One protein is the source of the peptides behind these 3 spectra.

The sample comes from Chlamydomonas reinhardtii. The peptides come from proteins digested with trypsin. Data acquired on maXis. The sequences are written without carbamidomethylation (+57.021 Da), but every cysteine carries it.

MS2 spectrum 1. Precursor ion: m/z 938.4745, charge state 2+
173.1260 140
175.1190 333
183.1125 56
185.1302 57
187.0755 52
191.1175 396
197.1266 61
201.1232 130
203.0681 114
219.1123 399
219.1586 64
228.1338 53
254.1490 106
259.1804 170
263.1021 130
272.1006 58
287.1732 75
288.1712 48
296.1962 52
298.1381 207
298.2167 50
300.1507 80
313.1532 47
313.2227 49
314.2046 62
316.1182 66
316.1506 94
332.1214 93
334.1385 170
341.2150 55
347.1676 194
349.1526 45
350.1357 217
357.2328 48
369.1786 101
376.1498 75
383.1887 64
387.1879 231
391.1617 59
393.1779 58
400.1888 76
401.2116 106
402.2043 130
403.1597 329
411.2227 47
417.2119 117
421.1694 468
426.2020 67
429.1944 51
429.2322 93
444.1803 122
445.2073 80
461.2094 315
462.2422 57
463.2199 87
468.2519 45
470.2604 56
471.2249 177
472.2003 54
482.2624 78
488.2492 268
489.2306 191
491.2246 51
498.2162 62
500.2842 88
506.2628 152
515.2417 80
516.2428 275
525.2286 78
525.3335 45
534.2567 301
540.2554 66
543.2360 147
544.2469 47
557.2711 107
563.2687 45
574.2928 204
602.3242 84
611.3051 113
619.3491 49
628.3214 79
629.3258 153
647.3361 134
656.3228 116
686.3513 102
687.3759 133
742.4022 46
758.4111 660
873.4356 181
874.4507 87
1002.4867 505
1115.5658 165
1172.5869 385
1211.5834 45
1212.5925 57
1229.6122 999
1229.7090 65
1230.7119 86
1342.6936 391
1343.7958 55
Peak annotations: y12 at 1229.6122; y7 at 758.4111; y9 at 1002.4867; b4 at 421.1694; b2 at 219.1123; a2 at 191.1175; y13 at 1342.6936; y11 at 1172.5869; y1 at 175.1190; b4-H2O at 403.1597; y4 at 461.2094; b5 at 534.2567; b5-H2O at 516.2428; internal-FDS at 350.1357; internal-DSL-H2O at 298.1381; y5 at 574.2928; y3 at 347.1676; y8 at 873.4356; b3 at 334.1385; y10 at 1115.5658; b6-H2O at 629.3258; a5 at 506.2628; internal-SL-CO at 173.1260; b6 at 647.3361; y6 at 687.3759; internal-SL at 201.1232; internal-FD at 263.1021; y4-NH3 at 444.1803; y5-NH3 at 557.2711; b7-H2O at 686.3513; internal-DSL at 316.1506; internal-DSLI at 429.2322; internal-FDS-H2O at 332.1214; internal-FDSL at 463.2199; b9 at 874.4507; internal-SLI at 314.2046; a4 at 393.1779; y12-NH3 at 1212.5925; internal-SL-H2O at 183.1125; internal-LIN at 341.2150; internal-IN at 228.1338; internal-SLI-H2O at 296.1962; internal-IEDA at 429.1944; y12-H2O at 1211.5834
Peptide: AFDSLIGGIEDALINGDR [confident]

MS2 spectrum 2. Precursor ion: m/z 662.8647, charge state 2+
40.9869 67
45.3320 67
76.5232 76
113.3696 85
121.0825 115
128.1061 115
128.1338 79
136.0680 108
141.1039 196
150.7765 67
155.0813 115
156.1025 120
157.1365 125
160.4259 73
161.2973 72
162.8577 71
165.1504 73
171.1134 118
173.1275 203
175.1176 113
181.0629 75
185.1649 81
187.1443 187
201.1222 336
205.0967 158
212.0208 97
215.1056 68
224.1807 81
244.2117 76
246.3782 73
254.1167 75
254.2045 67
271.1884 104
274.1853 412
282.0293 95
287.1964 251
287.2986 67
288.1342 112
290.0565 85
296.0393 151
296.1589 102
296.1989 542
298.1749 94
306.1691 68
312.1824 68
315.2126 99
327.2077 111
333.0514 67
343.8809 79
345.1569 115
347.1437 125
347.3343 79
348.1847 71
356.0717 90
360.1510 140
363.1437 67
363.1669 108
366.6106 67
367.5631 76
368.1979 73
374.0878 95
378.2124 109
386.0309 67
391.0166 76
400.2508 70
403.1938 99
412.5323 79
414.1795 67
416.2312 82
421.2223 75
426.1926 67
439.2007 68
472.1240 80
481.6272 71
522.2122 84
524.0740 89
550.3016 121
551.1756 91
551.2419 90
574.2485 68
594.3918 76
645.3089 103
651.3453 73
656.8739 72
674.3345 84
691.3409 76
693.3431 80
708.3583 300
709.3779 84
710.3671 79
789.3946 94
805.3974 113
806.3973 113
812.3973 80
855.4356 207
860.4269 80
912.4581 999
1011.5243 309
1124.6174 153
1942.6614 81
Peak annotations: y8 at 912.4581; b3-H2O at 296.1989; y2 at 274.1853; b2 at 201.1222; y9 at 1011.5243; y6 at 708.3583; y7 at 855.4356; a2 at 173.1275; y10 at 1124.6174; y4 at 550.3016; y1 at 175.1176; internal-GFGT at 363.1669; y6-NH3 at 691.3409; y5 at 651.3453
Peptide: VTIVGFGTFEVR [confident]

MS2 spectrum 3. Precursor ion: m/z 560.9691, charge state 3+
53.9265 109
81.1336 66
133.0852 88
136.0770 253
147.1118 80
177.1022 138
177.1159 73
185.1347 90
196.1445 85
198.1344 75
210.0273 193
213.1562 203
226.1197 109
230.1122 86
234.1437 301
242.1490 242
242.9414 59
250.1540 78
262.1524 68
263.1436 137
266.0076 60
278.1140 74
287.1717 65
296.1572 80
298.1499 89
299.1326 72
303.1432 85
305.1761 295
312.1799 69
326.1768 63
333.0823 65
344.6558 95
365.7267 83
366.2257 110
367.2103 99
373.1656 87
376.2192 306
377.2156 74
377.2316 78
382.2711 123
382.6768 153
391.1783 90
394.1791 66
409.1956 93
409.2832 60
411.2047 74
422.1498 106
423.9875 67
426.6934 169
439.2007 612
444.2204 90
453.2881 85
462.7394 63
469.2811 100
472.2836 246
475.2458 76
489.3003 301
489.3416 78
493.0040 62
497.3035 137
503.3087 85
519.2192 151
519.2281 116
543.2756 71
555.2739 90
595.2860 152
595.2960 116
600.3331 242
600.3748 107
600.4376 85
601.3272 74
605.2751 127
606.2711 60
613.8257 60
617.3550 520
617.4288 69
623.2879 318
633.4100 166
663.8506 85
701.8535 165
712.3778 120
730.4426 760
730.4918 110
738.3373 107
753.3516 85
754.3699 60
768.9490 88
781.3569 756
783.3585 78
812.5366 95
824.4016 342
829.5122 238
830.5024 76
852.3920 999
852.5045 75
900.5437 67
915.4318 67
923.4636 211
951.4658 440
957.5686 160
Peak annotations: b9 at 852.3920; y7 at 730.4426; b8 at 781.3569; b4 at 439.2007; y6 at 617.3550; b10 at 951.4658; a9 at 824.4016; b6 at 623.2879; y4 at 376.2192; y2 at 234.1437; y5 at 489.3003; y3 at 305.1761; y5-NH3 at 472.2836; internal-LQ at 242.1490; y6-NH3 at 600.3331; y8 at 829.5122; a10 at 923.4636; b9 2+ at 426.6934; y10 at 957.5686; b8-NH3 2+ at 382.6768; b6-H2O at 605.2751; b5-NH3 at 519.2281; a6 at 595.2960; b8 2+ at 391.1783; internal-TGA at 230.1122; b6-H2O 2+ at 303.1432; y7 2+ at 365.7267; y1 at 147.1118; a4 at 411.2047; internal-NPS at 299.1326; y9 at 900.5437; y3-H2O at 287.1717; b6-NH3 at 606.2711
Peptide: [Gln->pyro-Glu]-QGRNPSTGAVLQIAASK [confident]

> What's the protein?
Uncharacterized protein (CHLRE_06g285401v5, A0A2K3DPX1).

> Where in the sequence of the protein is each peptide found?
AFDSLIGGIEDALINGDR (62-79), VTIVGFGTFEVR (80-91), QGRNPSTGAVLQIAASK (97-113).

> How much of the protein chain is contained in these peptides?
47 of 178 residues; coverage 26%.